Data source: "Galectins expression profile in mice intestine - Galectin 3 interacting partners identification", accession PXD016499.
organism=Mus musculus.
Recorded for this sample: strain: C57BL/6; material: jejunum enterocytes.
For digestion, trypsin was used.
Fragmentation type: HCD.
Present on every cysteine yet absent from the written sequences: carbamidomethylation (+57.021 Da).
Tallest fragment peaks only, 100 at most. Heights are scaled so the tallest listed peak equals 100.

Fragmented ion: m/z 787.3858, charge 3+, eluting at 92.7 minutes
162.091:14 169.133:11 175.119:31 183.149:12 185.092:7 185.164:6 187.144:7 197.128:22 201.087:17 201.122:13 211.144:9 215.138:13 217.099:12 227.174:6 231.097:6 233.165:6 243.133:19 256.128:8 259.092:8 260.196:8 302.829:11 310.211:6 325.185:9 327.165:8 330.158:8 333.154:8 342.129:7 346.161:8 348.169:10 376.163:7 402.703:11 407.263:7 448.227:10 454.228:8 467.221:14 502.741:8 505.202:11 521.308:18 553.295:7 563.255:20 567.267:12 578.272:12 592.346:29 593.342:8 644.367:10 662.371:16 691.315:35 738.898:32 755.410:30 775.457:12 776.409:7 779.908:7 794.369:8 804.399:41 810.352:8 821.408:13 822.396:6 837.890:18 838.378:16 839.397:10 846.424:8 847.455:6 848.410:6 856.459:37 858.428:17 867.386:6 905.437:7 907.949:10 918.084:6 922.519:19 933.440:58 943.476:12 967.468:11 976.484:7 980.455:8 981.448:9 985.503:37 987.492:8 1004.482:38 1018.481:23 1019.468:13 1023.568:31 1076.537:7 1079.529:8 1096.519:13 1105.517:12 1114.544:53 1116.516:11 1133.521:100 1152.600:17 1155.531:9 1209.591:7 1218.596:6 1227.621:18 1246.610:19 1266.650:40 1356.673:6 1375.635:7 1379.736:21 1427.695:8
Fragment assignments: 201.087 [int EA] | 215.138 [int LE-CO] | 231.097 [int ET] | 243.133 [int LE] | 259.092 [int EE] | 260.196 [y2] | 333.154 [int ANF] | 346.161 [b5++] | 402.703 [b6++] | 407.263 [y3] | 448.227 [b3] | 467.221 [b7++] | 502.741 [b8++] | 521.308 [y4] | 563.255 [b4] | 567.267 [b9++] | 592.346 [y5] | 691.315 [b5] | 755.410 [y6] | 776.409 [a6] | 794.369 [b13-H2O++] | 804.399 [b6] | 856.459 [y7] | 933.440 [b7] | 976.484 [a8] | 985.503 [y8] | 1004.482 [b8] | 1096.519 [y9-H2O] | 1114.544 [y9] | 1116.516 [b9-NH3] | 1133.521 [b9] | 1209.591 [y10-H2O] | 1227.621 [y10] | 1246.610 [b10] | 1356.673 [y11] | 1375.635 [b11] | 1427.695 [y12]
Peptide candidates:
* RYQDQLEAEIEETYANFIK - 99%
Intensity explained: 51%; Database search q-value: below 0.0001; Protein's organism: Mus musculus; Measured neutral mass: 2359.136 Da; Residues whose order the peaks leave open: R1-Q3, I18-K19